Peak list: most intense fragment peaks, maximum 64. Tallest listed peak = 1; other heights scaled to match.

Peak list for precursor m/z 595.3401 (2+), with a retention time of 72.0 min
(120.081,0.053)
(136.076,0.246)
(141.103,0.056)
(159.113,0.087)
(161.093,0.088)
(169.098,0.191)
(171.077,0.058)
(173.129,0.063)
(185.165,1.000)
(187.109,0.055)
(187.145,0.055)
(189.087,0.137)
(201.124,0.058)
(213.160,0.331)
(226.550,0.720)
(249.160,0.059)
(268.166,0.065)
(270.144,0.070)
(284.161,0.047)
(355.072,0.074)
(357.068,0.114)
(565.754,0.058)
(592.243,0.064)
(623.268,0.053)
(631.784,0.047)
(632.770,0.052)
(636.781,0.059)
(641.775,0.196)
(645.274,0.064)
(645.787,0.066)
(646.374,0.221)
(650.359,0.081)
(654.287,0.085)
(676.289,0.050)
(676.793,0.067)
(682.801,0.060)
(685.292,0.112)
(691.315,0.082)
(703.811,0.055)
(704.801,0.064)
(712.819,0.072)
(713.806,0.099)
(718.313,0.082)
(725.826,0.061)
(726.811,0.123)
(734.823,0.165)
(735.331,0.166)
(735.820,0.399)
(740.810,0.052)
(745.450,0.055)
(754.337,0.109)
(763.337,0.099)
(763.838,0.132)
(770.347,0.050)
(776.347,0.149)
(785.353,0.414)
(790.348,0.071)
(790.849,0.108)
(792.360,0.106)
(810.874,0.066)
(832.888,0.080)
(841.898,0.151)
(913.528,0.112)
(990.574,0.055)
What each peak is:
646.374,y5+
745.450,y6+ +V
913.528,y8+ +PA
249.160,a2+
120.081,F immonium
136.076,Y immonium
Proposed peptide: LYPAVPFNIR, 90%
Molecular formula: C58H88N14O13 | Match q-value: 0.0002 | Stretches of unproven order: L1-Y2, P3-A4, P6-R10

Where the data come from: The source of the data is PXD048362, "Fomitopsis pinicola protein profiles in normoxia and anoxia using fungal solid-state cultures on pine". Source organism: Fomitopsis pinicola. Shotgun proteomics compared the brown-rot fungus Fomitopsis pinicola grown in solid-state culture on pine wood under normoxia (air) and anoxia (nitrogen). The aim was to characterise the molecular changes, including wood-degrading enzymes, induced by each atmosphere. The proteins were cleaved with trypsin. Measured on Orbitrap Exploris 480.